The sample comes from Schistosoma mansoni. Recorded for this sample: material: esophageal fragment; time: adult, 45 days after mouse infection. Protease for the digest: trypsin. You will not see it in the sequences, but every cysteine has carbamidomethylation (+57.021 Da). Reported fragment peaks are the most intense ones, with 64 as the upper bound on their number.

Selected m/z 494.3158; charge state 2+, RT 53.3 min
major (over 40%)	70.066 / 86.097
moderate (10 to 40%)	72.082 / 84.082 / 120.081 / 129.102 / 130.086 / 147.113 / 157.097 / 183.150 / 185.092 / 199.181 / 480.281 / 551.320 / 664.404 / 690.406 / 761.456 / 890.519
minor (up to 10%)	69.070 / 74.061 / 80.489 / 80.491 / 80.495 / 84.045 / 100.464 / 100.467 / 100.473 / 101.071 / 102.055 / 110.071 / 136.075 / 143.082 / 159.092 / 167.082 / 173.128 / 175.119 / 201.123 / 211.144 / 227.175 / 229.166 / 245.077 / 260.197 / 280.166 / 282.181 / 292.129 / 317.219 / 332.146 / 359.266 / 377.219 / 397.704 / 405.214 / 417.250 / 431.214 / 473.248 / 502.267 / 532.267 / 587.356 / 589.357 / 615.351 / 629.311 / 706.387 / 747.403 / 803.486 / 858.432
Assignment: LIPLAYGIK
Estimated probability: 99%
Modifications: none | Precursor mass error: +0.6 ppm | Intensity explained: 72% | Cleavages seen: 7 of 8 | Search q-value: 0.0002 | Source protein: Elongation factor 1-beta, putative (A0A3Q0KDY8) | Location: 166-174 | Precursor neutral mass: 986.617 Da | Stretches of unproven order: none
Fragment annotation:
147.113	y1
260.197	y2
317.219	y3
480.281	y4
551.320	y5
664.404	y6
761.456	y7
227.175	b2
129.102	y1-H2O
130.086	y1-NH3
199.181	a2
183.150	int(IP-CO)
211.144	int(IP)
282.181	int(PLA)
292.129	int(AYG)
405.214	int(LAYG)
502.267	int(PLAYG)
615.351	int(PLAYGI)
70.066	imm(P)
84.082	imm(K-NH3)
86.097	imm(L/I)
136.075	imm(Y)